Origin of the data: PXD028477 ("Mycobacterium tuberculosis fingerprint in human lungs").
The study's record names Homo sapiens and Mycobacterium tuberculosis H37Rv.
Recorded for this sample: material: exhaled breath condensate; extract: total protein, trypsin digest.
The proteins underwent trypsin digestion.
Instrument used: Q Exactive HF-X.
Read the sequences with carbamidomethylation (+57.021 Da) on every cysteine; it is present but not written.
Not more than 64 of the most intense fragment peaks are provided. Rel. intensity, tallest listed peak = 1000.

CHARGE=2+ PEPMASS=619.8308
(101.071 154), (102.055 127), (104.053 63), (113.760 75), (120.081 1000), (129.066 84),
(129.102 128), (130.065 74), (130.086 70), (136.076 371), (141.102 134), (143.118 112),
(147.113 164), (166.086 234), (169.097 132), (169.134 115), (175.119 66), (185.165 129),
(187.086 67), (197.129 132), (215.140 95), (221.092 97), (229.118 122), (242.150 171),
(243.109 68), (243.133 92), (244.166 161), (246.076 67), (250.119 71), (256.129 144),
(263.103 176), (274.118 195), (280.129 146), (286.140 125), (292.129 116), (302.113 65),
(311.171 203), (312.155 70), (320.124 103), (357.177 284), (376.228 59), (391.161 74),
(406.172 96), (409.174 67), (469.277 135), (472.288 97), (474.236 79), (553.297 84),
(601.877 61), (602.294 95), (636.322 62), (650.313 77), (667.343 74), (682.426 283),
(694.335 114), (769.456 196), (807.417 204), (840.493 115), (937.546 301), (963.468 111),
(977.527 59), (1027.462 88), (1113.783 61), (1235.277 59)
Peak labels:
175.119 y1
472.288 y4
682.426 y6
769.456 y7
840.493 y8
937.546 y9
469.277 y9^2
302.113 b2
376.228 y7-H2O^2
274.118 a2
Match: DWPASPLPSLR
Estimated confidence: 99%
Calculated monoisotopic mass: 1237.6455 Da | Share of listed intensity explained: 17% | Bonds covered: 6 of 10 | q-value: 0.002 | Source protein: Uncharacterized protein Rv0493c (Rv0493c, P9WKU7) | Protein positions: 229-239 | Taxon: Mycobacterium tuberculosis | Precursor neutral mass: 1237.647 Da | Order not fixed by the main ion series: D1-W2, P6-L7, P8-L10